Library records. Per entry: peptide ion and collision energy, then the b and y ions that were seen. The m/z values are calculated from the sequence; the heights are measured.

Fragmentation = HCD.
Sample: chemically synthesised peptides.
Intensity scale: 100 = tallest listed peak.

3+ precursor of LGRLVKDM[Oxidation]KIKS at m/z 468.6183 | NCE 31
106.050 46 y_1
171.113 8 b_2
234.145 33 y_2
311.683 29 y_5(2+)
327.214 12 b_3
334.234 21 b_6(2+)
347.229 8 y_3
369.197 17 y_6(2+)
391.748 58 b_7(2+)
465.266 8 b_8(2+)
475.324 12 y_4
529.313 62 b_9(2+)
539.366 75 b_5
585.855 100 b_10(2+)
622.359 12 y_5
645.882 12 y_11(2+)
649.902 29 b_11(2+)
667.461 25 b_6
737.386 17 y_6
782.488 33 b_7

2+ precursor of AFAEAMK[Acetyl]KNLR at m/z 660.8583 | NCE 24
175.119 10 y_1
219.113 28 b_2
288.203 6 y_2
290.150 19 b_3
402.246 23 y_3
416.247 3 y_6(2+)
419.193 14 b_4
451.766 20 y_7(2+)
490.230 11 b_5
516.287 28 y_8(2+)
530.341 24 y_4
551.805 100 y_9(2+)
621.270 6 b_6
625.340 29 y_10(2+)
700.446 29 y_5
791.376 9 b_7
831.487 38 y_6
902.524 45 y_7
919.471 4 b_8
1031.567 19 y_8
1033.514 3 b_9
1102.604 26 y_9

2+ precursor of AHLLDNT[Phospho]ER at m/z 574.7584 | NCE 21
175.119 15 y_1
209.103 91 b_2
304.162 35 y_2
322.187 63 b_3
435.271 23 b_4
539.240 30 y_8(2+)
550.298 15 b_5
599.219 10 y_4
714.245 30 y_5
827.329 61 y_6
845.355 7 b_7
940.414 100 y_7
974.398 8 b_8